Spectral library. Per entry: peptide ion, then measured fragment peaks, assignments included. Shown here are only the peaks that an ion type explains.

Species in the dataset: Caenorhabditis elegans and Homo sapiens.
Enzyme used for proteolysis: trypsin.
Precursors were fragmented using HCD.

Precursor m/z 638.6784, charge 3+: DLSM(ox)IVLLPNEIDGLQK
- 129.10	23% = y1-H2O
- 130.09	6% = y1-NH3
- 147.11	9% = y1
- 184.11	5% = int PN-CO
- 185.16	10% = int IV-CO
- 201.12	73% = a2
- 212.10	54% = int PN
- 213.16	19% = int IV
- 217.06	5% = int SM(ox)-H2O
- 229.12	17% = b2
- 235.07	21% = int SM(ox)
- 244.09	6% = int NE
- 257.16	15% = y2-H2O
- 258.14	25% = y2-NH3
- 261.13	8% = int M(ox)I
- 275.17	22% = y2
- 286.14	10% = int IDG
- 298.14	16% = b3-H2O
- 341.15	52% = int PNE
- 348.16	37% = int LSM(ox)
- 360.19	6% = int M(ox)IV
- 445.18	32% = b4-H2O
- 445.28	54% = y4
- 447.23	16% = int SM(ox)IV
- 454.23	8% = int LPNE
- 461.24	10% = int LSM(ox)I
- 463.18	32% = b4
- 507.27	29% = y9(2+)
- 542.30	17% = y5-H2O
- 548.27	7% = a5
- 558.26	8% = b5-H2O
- 560.31	100% = y5
- 569.26	9% = int PNEID
- 576.27	41% = b5
- 611.34	9% = y11-H2O(2+)
- 647.34	7% = a6
- 657.33	23% = b6-H2O
- 673.39	55% = y6
- 675.34	45% = b6
- 770.42	7% = b7-H2O
- 788.42	16% = b7
- 802.43	40% = y7
- 916.47	57% = y8
- 995.51	7% = y9-H2O
- 996.50	19% = y9-NH3
- 1013.53	80% = y9
Confidence: 0.99

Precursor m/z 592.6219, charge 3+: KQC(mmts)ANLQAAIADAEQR
- 120.08	22% = b2-H2O(2+)
- 175.12	26% = y1
- 286.15	7% = y2-NH3
- 303.18	26% = y2
- 352.66	10% = b6(2+)
- 416.69	14% = b7(2+)
- 452.21	12% = b8(2+)
- 503.26	58% = y4
- 574.21	16% = b5-NH3
- 618.28	54% = y5
- 689.32	100% = y6
- 704.32	20% = b6
- 802.40	51% = y7
- 832.38	16% = b7
- 873.44	27% = y8
- 903.41	13% = b8
- 944.48	31% = y9
- 974.45	30% = b9
Confidence: 0.99

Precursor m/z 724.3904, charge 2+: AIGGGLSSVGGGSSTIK
- 129.10	13% = y1-H2O
- 130.09	7% = y1-NH3
- 143.12	7% = int IG-CO
- 147.11	21% = y1
- 157.13	80% = a2
- 171.11	5% = int IG
- 172.07	6% = int GGG
- 173.13	24% = int LS-CO
- 183.11	7% = int LS-H2O
- 185.13	26% = b2
- 201.12	23% = int LS
- 228.13	5% = int IGG
- 259.10	14% = int GGGS
- 260.20	6% = y2
- 285.16	16% = int IGGG
- 328.20	16% = a5
- 356.19	25% = b5
- 592.33	5% = y6
- 649.35	24% = y7
- 706.37	100% = y8
- 805.44	26% = y9
- 892.47	49% = y10
- 979.50	92% = y11
- 1092.58	13% = y12
- 1149.60	7% = y13
- 1206.64	7% = y14
- 1263.65	59% = y15
Confidence: 0.99

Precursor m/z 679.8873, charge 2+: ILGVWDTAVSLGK
- 129.10	20% = y1-H2O
- 147.11	5% = y1
- 157.10	4% = int GV
- 159.09	32% = imm. W
- 171.11	5% = int LG
- 173.09	3% = int TA
- 173.13	3% = int SL-CO
- 186.12	4% = y2-H2O
- 199.18	100% = a2
- 201.12	3% = int SL
- 204.13	16% = y2
- 227.18	57% = b2
- 270.18	7% = int LGV
- 284.20	66% = b3
- 302.11	7% = int WD
- 317.22	9% = y3
- 355.27	21% = a4
- 383.27	4% = b4
- 387.19	4% = int DTAV
- 403.16	4% = int WDT
- 404.25	40% = y4
- 480.25	5% = y9-NH3(2+)
- 503.32	16% = y5
- 574.36	12% = y6
- 675.40	22% = y7
- 790.43	32% = y8
- 958.50	4% = y9-H2O
- 976.51	64% = y9
- 1075.58	6% = y10
- 1132.60	48% = y11
- 1245.68	7% = y12
Confidence: 0.99

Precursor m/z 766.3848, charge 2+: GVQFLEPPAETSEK
- 120.08	9% = imm. F
- 129.10	16% = a2
- 157.10	18% = b2
- 233.16	2% = int FL-CO
- 243.13	3% = int LE
- 248.14	2% = int QF-CO
- 261.16	3% = int FL
- 276.13	7% = int QF
- 285.16	35% = b3
- 298.14	3% = int PAE
- 363.19	2% = y3
- 395.19	3% = int EPPA
- 432.22	10% = b4
- 464.24	6% = y4
- 496.24	3% = int PPAET
- 517.31	2% = a5
- 545.31	2% = b5
- 664.31	2% = y6
- 761.37	10% = y7
- 840.41	6% = y8-H2O
- 858.42	100% = y8
- 969.45	13% = y9-H2O
- 987.46	12% = y9
- 1100.55	5% = y10
- 1247.62	3% = y11
Confidence: 0.99

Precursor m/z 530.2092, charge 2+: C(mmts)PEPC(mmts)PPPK
- 122.01	10% = a1
- 129.10	9% = y1-H2O
- 130.09	3% = y1-NH3
- 147.11	9% = y1
- 195.11	9% = int PP
- 199.11	31% = int PE-CO
- 219.06	43% = a2
- 226.16	6% = y2-H2O
- 227.10	26% = int PE
- 244.17	26% = y2
- 247.06	35% = b2
- 323.21	5% = y3-H2O
- 324.16	2% = int PEP
- 341.22	41% = y3
- 342.66	3% = y6(2+)
- 344.11	4% = int PC(mmts)P
- 358.09	4% = b3-H2O
- 376.10	8% = b3
- 420.26	6% = y4-H2O
- 438.27	100% = y4
- 441.16	3% = int PC(mmts)PP
- 455.14	3% = b4-H2O
- 455.71	3% = y8(2+)
- 473.15	5% = b4
- 570.20	4% = int PEPC(mmts)P
- 587.27	8% = y5
- 622.15	7% = b5
- 684.32	46% = y6
- 795.35	10% = y7-H2O
- 813.36	9% = y7
- 910.42	3% = y8
Confidence: 0.99